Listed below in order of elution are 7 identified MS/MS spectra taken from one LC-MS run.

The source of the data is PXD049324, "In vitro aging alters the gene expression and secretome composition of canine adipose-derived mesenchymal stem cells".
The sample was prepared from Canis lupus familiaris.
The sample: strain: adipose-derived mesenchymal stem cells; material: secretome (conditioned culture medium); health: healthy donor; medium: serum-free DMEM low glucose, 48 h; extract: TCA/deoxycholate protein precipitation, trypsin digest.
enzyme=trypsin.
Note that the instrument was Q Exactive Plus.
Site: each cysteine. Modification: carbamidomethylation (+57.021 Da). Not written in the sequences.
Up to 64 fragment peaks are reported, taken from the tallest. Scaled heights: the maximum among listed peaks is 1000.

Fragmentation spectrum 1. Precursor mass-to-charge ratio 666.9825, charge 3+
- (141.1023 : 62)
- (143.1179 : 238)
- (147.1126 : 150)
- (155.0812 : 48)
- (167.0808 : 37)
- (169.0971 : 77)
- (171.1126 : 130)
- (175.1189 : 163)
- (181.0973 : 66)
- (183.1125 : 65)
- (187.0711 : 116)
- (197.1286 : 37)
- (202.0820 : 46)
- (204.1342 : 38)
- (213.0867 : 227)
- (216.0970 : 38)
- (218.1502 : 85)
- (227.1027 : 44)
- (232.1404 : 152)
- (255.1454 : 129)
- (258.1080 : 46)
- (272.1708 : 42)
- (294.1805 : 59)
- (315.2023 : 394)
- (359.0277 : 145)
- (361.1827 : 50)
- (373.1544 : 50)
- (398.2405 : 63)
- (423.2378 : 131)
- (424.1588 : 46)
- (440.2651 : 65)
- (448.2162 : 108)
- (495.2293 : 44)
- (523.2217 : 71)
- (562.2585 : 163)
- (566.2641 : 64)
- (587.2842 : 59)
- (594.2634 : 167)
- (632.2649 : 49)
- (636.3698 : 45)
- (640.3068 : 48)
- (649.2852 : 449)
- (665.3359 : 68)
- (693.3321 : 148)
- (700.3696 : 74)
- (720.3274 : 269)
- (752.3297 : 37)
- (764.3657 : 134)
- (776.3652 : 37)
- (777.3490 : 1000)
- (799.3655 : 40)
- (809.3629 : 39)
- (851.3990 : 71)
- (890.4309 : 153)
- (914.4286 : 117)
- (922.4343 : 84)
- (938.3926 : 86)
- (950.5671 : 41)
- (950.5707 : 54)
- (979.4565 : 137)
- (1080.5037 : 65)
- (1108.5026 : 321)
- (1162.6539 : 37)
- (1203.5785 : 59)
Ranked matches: {"AVGNDHVASAGELGASNSEGR with an M+1 precursor": 0.99}
Matched intensity: 62%; Bonds covered: 16 of 20; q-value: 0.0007
Assignments: 143.1179 a2; 171.1126 b2; 175.1189 y1; 181.0973 y3++; 187.0711 int(GE); 202.0820 int(SN); 216.0970 y4-NH3++; 232.1404 y2; 258.1080 int(AGE); 361.1827 y3; 424.1588 int(GNDH); 448.2162 y4; 562.2585 y5; 566.2641 a6; 594.2634 b6; 632.2649 y6-NH3; 649.2852 y6; 665.3359 a7; 693.3321 b7; 720.3274 y7; 764.3657 b8; 777.3490 y8; 851.3990 b9; 890.4309 y9; 922.4343 b10; 979.4565 b11; 1080.5037 a12; 1108.5026 b12; 1203.5785 b13-H2O

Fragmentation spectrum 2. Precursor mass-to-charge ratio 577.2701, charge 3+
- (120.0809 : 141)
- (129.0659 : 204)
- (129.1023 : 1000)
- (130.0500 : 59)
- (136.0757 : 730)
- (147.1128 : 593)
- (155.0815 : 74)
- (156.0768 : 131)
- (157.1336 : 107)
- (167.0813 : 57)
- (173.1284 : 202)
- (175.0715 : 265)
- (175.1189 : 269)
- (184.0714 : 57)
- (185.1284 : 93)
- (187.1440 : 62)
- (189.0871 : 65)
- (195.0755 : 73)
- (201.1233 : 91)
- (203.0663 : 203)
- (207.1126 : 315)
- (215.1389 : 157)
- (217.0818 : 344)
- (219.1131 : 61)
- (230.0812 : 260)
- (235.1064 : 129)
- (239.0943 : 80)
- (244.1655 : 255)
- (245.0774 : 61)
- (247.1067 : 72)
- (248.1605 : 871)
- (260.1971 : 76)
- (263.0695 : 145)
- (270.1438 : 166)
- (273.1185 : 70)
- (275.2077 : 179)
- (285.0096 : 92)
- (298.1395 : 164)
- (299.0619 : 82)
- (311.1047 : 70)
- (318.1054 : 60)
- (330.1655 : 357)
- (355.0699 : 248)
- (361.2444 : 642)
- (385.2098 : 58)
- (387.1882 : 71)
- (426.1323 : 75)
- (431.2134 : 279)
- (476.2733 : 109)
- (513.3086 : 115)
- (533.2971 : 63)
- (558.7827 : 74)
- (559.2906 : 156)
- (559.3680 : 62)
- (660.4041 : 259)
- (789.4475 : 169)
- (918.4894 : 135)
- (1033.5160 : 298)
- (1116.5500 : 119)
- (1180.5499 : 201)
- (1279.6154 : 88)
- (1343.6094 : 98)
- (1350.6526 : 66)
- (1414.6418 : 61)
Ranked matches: {"N(deam)SIAYM(ox)DEETGNLKK": 0.95}
Error: +0.5 ppm; Matched intensity: 40%; Bonds covered: 10 of 14; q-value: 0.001
Assignments: 129.1023 y1-H2O; 136.0757 imm. Y; 147.1128 y1; 175.0715 a2; 203.0663 b2; 273.1185 int(TGN); 275.2077 y2; 298.1395 b3-H2O; 387.1882 b4; 426.1323 int(YM(ox)D); 660.4041 y6; 789.4475 y7; 918.4894 y8; 1033.5160 y9; 1116.5500 y10-CH4SO; 1180.5499 y10; 1279.6154 y11-CH4SO; 1343.6094 y11; 1350.6526 y12-CH4SO; 1414.6418 y12

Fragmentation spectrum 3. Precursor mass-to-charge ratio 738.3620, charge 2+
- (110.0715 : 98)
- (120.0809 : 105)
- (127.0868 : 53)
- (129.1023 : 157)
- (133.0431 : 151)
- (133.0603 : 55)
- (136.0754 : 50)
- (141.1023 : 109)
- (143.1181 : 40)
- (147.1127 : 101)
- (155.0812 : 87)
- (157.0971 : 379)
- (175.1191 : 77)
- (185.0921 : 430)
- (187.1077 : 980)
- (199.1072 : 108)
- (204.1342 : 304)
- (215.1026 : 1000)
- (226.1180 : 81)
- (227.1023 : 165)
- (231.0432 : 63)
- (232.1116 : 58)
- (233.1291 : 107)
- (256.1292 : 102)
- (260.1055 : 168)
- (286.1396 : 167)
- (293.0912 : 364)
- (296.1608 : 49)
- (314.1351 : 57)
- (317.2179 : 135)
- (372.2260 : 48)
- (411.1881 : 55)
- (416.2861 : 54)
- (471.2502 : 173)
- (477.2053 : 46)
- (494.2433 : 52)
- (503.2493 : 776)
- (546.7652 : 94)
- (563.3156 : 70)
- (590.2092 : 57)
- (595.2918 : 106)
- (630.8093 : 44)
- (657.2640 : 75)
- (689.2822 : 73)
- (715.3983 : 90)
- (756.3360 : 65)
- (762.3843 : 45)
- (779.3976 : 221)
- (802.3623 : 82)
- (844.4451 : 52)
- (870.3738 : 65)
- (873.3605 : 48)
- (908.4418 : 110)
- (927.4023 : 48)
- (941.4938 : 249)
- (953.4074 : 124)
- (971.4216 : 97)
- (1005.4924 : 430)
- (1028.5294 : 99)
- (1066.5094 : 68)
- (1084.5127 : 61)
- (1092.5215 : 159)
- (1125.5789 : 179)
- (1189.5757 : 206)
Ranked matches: {"DVAPSPESEM(ox)VLGK with an M+1 precursor": 0.99}
Matched intensity: 73%; Bonds covered: 10 of 13; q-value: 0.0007
Assignments: 129.1023 y1-H2O; 147.1127 y1; 157.0971 int(PS-CO); 185.0921 int(PS); 187.1077 a2; 199.1072 int(PE-CO); 204.1342 y2; 215.1026 b2; 227.1023 int(PE); 256.1292 int(APS); 286.1396 b3; 314.1351 int(SPE); 317.2179 y3; 411.1881 int(PSPE); 416.2861 y4; 471.2502 y9-CH4SO++; 494.2433 y9-H2O++; 503.2493 y9++; 546.7652 y10++; 590.2092 int(PESEM(ox)); 595.2918 y11++; 630.8093 y12++; 689.2822 int(PESEM(ox)V); 715.3983 y7-CH4SO; 779.3976 y7; 844.4451 y8-CH4SO; 908.4418 y8; 941.4938 y9-CH4SO; 1005.4924 y9; 1028.5294 y10-CH4SO; 1092.5215 y10; 1125.5789 y11-CH4SO; 1189.5757 y11

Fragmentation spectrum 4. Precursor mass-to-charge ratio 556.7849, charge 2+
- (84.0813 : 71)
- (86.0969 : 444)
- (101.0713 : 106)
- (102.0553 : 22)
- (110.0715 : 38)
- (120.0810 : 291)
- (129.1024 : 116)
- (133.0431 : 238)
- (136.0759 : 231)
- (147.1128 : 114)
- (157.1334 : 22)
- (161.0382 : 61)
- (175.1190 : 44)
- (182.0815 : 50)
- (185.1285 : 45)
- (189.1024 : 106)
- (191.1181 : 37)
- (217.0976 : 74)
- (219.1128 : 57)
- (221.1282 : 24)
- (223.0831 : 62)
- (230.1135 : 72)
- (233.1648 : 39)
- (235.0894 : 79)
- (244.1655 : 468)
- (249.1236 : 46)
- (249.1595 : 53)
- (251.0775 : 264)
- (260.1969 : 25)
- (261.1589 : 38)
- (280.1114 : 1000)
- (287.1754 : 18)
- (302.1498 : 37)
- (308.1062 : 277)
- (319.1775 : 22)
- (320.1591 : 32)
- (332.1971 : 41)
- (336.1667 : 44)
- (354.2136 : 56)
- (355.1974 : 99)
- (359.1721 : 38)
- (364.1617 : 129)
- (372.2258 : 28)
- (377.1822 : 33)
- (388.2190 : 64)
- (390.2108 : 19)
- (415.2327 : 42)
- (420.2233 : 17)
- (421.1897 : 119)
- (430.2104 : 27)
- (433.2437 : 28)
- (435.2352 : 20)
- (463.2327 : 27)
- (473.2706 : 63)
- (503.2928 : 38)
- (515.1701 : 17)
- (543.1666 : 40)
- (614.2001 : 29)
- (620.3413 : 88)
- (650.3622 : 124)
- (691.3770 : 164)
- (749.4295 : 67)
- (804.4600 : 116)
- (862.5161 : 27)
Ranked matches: {"CFLAFTQPK with an M+1 precursor": 0.99}
Matched intensity: 70%; Bonds covered: 7 of 8; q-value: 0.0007
Assignments: 84.0813 imm. K-NH3; 86.0969 imm. L/I; 101.0713 imm. Q; 120.0810 imm. F; 129.1024 y1-H2O; 133.0431 a1; 147.1128 y1; 157.1334 int(LA-CO); 185.1285 int(LA); 191.1181 int(AF-CO); 219.1128 int(AF); 221.1282 int(FT-CO); 230.1135 int(TQ); 233.1648 int(FL-CO); 244.1655 y2; 249.1236 int(FT); 261.1589 int(FL); 280.1114 a2; 302.1498 int(AFT-H2O); 308.1062 b2; 320.1591 int(AFT); 332.1971 int(FLA); 354.2136 y3-H2O; 355.1974 y3-NH3; 359.1721 int(FTQ-H2O); 372.2258 y3; 377.1822 int(FTQ); 421.1897 b3; 433.2437 int(LAFT); 473.2706 y4; 620.3413 y5; 691.3770 y6; 804.4600 y7

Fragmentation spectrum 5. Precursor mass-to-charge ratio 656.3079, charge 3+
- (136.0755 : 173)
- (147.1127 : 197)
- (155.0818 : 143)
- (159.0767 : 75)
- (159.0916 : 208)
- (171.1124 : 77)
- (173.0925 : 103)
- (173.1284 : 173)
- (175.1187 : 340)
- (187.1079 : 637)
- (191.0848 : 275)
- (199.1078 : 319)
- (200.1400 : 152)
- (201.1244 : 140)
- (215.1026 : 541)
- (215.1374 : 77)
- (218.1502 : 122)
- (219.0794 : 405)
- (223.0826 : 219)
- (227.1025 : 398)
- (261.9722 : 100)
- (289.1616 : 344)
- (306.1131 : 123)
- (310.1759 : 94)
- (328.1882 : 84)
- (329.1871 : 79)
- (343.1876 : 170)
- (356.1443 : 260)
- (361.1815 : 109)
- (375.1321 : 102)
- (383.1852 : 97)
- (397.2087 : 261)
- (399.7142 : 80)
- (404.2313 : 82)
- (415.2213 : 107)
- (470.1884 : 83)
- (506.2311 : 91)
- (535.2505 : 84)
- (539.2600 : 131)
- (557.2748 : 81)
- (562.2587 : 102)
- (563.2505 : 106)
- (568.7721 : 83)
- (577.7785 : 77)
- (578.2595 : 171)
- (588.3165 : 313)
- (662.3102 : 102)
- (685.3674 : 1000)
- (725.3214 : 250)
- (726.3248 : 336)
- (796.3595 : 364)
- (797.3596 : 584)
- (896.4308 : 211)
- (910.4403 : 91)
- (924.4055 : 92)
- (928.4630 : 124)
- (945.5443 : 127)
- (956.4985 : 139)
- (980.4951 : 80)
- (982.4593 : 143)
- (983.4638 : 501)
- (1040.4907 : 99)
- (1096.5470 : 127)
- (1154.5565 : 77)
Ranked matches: {"M(ox)ASSIFGTPEENPPSWAK with an M+2 precursor": 0.99}
Matched intensity: 35%; Bonds covered: 10 of 17; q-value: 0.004
Assignments: 147.1127 y1; 155.0818 b2-CH4SO; 159.0916 imm. W; 191.0848 a2; 200.1400 y2-H2O; 201.1244 y2-NH3; 218.1502 y2; 219.0794 b2; 306.1131 b3; 343.1876 y6++; 356.1443 int(PEE); 375.1321 b4-H2O; 404.2313 y3; 470.1884 int(PEEN); 506.2311 b5; 539.2600 int(PPSWA); 568.7721 y10-H2O++; 577.7785 y10++; 588.3165 y5; 685.3674 y6; 910.4403 y8-H2O; 928.4630 y8; 1154.5565 y10

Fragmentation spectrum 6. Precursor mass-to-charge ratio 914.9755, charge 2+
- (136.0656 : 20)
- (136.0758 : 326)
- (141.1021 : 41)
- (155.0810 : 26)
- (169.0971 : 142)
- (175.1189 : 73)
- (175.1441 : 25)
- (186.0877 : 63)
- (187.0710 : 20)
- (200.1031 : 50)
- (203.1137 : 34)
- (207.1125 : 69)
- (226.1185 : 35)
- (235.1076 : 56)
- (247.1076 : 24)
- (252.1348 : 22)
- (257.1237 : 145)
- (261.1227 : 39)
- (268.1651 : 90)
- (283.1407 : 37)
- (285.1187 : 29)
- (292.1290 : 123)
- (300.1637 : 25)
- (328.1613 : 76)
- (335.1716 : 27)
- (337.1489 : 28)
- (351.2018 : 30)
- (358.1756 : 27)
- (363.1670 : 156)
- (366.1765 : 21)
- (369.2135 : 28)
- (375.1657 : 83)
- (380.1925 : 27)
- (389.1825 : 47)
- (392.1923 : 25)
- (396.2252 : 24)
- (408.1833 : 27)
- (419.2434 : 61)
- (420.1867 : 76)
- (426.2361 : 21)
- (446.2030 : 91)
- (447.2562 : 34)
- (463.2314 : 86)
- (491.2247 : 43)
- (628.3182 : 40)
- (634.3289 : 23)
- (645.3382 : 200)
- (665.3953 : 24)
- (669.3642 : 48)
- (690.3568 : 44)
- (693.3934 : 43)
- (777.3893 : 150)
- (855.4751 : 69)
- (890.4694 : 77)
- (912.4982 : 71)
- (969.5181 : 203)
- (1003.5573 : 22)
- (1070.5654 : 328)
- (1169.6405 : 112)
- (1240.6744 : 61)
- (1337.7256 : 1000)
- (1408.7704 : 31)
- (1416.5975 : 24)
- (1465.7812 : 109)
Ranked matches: {"YAQGAPAVTGGPIPEMLR with an M+1 precursor": 0.99}
Matched intensity: 76%; Bonds covered: 13 of 17; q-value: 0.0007
Assignments: 136.0758 imm. Y; 141.1021 int(AP-CO); 155.0810 int(GP); 169.0971 int(AP); 175.1189 y1; 186.0877 int(QG); 200.1031 int(AQ); 207.1125 a2; 226.1185 int(GAP); 235.1076 b2; 257.1237 int(AQG); 268.1651 int(PAV); 328.1613 int(AQGA); 335.1716 a3; 363.1670 b3; 369.2135 int(PAVT); 392.1923 a4; 419.2434 y3; 420.1867 b4; 426.2361 int(PAVTG); 463.2314 a5; 491.2247 b5; 628.3182 y5-NH3; 645.3382 y5; 669.3642 y13++; 855.4751 y7; 912.4982 y8; 969.5181 y9; 1070.5654 y10; 1169.6405 y11; 1240.6744 y12; 1337.7256 y13; 1408.7704 y14; 1465.7812 y15

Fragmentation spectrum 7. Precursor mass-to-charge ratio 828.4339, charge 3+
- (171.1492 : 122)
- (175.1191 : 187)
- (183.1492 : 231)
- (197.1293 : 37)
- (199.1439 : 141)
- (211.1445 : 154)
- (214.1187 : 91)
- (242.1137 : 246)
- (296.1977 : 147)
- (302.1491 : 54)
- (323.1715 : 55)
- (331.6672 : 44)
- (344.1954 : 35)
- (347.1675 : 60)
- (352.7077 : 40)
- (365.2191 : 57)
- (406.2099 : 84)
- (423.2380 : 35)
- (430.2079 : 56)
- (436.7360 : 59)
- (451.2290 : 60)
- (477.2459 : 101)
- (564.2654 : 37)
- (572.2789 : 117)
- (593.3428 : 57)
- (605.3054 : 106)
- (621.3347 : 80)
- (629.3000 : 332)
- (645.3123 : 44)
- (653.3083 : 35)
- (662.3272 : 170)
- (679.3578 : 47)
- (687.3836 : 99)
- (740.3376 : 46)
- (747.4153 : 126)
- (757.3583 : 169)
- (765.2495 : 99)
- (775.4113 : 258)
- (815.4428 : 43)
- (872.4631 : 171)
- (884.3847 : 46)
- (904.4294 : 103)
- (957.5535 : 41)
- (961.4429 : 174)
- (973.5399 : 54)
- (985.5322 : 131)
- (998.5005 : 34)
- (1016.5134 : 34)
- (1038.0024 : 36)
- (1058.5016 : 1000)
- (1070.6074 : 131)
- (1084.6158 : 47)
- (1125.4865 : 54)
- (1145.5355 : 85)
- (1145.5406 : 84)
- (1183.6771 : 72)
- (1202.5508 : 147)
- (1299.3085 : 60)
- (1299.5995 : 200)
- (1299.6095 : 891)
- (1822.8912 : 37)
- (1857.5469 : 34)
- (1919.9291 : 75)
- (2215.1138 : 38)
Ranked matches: {"VVPLPGPPGAQGLPGSPGFQGPQGDR with an M+1 precursor": 0.99}
Matched intensity: 67%; Bonds covered: 16 of 25; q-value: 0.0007
Assignments: 171.1492 a2; 175.1191 y1; 183.1492 int(PL-CO); 197.1293 int(VP); 199.1439 b2; 211.1445 int(PL); 242.1137 int(PGS); 296.1977 b3; 302.1491 int(PGF); 323.1715 int(PPGA); 347.1675 y3; 365.2191 int(PLPG); 406.2099 int(PGPPG); 430.2079 int(PGFQ); 451.2290 int(PPGAQ); 477.2459 int(PGPPGA); 564.2654 y11-H2O++; 572.2789 y5; 629.3000 y6; 740.3376 y7-NH3; 757.3583 y7; 904.4294 y8; 961.4429 y9; 1058.5016 y10; 1070.6074 b12; 1145.5355 y11; 1183.6771 b13; 1202.5508 y12; 1299.6095 y13; 1822.8912 y19; 1919.9291 y20